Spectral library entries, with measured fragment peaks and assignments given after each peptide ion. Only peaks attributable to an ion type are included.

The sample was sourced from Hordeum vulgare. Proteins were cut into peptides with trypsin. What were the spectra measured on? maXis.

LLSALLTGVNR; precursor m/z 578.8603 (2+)
272.138 9 <y2-17>
296.200 28 <b3-18>
314.209 16 <b3>
328.224 11 <int(LLT)>
357.253 15 <a4>
367.236 43 <b4-18>
371.228 16 <int(LTGV)>
385.245 48 <b4>
388.231 15 <y3>
428.228 9 <y4-17>
445.253 68 <y4>
470.334 13 <a5>
480.315 21 <b5-18>
498.330 18 <b5>
546.301 100 <y5>
659.387 99 <y6>
772.473 44 <y7>
843.514 20 <y8>
930.540 86 <y9>
Probability: 99%

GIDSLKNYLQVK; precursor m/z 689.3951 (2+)
355.165 84 <b4-18>
356.232 35 <y3-18>
357.217 99 <y3-17>
373.178 81 <b4>
374.244 40 <y3>
391.200 50 <int(NYL)>
405.214 42 <int(YLQ)>
458.267 67 <a5>
468.248 49 <b5-18>
486.257 51 <b5>
487.327 55 <y4>
519.258 36 <int(NYLQ)>
519.298 37 <int(LKNY)>
614.353 27 <b6>
633.361 26 <y5-17>
650.391 33 <y5>
711.378 30 <b7-17>
764.430 100 <y6>
891.464 27 <b8>
892.528 72 <y7>
1005.605 26 <y8>
Probability: 99%

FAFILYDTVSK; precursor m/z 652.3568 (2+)
261.163 6 <int(FI)>
298.144 7 <int(DTV-18)>
316.152 4 <int(DTV)>
366.184 100 <b3>
374.248 14 <int(FIL)>
392.187 7 <int(LYD)>
434.266 28 <y4>
445.281 10 <int(AFIL)>
451.274 31 <a4>
479.215 5 <int(YDTV)>
479.270 23 <b4>
493.233 14 <int(LYDT)>
549.291 36 <y5>
712.355 79 <y6>
807.428 6 <y7-18>
825.441 82 <y7>
938.526 17 <y8>
1085.592 6 <y9>
Probability: 99%